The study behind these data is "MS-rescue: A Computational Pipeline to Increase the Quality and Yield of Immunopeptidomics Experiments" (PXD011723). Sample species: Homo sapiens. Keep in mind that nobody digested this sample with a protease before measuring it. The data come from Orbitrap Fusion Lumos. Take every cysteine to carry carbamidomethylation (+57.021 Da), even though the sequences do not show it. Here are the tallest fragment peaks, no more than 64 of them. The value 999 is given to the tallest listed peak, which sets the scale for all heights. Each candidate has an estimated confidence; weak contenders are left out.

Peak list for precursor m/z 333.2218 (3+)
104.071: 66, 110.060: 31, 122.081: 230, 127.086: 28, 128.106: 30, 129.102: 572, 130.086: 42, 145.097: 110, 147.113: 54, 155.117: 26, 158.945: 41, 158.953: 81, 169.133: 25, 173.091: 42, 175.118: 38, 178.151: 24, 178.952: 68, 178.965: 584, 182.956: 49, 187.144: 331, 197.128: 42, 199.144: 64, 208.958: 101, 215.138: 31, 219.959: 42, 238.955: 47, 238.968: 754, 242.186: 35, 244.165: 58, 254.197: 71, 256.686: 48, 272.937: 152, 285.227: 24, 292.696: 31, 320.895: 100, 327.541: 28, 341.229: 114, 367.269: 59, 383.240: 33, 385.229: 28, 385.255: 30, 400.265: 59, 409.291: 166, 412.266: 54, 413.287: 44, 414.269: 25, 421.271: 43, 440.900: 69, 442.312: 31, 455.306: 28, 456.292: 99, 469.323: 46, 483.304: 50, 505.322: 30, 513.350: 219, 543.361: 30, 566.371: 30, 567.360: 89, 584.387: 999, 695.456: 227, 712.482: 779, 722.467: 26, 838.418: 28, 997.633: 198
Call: ATLKALRPK - almost certain
Elemental formula: C45H84N14O11 | Monoisotopic mass: 996.6444 Da | Precursor mass error: -0.8 ppm | Matched intensity: 46% | Bonds covered: 7 of 8 | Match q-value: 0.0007 | Protein: FK506-binding protein 15 (FKBP15, Q5T1M5) | Position in protein: 1175-1183 | Neutral mass: 996.644 Da
Marked peaks: 584.387 (y5) | 712.482 (y6) | 129.102 (y1-H2O) | 695.456 (y6-NH3) | 513.350 (y4) | 341.229 (int. ALR) | 145.097 (a2) | 567.360 (y5-NH3) | 400.265 (y3) | 244.165 (y2) | 147.113 (y1) | 469.323 (int. KALR) | 413.287 (y7 2+) | 130.086 (y1-NH3) | 173.091 (b2) | 383.240 (y3-NH3) | 292.696 (y5 2+) | 414.269 (b4)